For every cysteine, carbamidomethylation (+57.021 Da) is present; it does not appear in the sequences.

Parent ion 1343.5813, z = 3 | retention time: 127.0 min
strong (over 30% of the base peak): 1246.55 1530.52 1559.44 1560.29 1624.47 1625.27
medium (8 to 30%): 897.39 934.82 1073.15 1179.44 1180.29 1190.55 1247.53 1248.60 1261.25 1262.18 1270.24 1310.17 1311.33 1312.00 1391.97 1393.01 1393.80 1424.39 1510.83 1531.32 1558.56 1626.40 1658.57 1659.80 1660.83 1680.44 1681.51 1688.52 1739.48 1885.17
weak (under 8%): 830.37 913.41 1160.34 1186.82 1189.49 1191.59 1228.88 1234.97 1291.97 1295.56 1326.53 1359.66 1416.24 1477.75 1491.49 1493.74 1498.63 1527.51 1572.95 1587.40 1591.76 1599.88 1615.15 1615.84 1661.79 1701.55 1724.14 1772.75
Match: EYMETQMGPDYYYGRPYPQ[Deamidated]PAMIGPYVYDM[Oxidation]ETR (85%)
Modified residues: deamidation on Q19 and oxidation on M30
Monoisotopic mass: 4027.7089 Da
Precursor error: +3.3 ppm
Bonds covered: 13 of 32
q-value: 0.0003
Measured neutral mass: 4027.722 Da
Explained peaks: y6 at 830.37 | y9 at 1189.49 | y10 at 1246.55 | y11 at 1359.66 | y14 at 1658.57 | y20²⁺ at 1179.44 | y23²⁺ at 1424.39 | y25²⁺ at 1530.52 | y26²⁺ at 1558.56 | y27²⁺ at 1624.47 | y28²⁺ at 1688.52 | b7 at 913.41 | b21²⁺ at 1270.24 | b23²⁺ at 1391.97 | b29²⁺ at 1739.48 | b12-NH3 at 1491.49 | b22-H2O²⁺ at 1326.53 | y18²⁺ or b17²⁺ at 1073.15 | y21²⁺ or b21-H2O²⁺ at 1261.25 | y10 iso1 at 1247.53

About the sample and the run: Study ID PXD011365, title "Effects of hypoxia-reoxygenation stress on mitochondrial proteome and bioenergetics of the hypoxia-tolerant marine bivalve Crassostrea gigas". Sample origin: Magallana gigas. Sample details: material: gill mitochondria; extract: phosphoprotein-enriched mitochondrial proteins. Proteins were cut into peptides with trypsin. Precursors were fragmented using CID. Fragment m/z values are accurate only to about 0.5.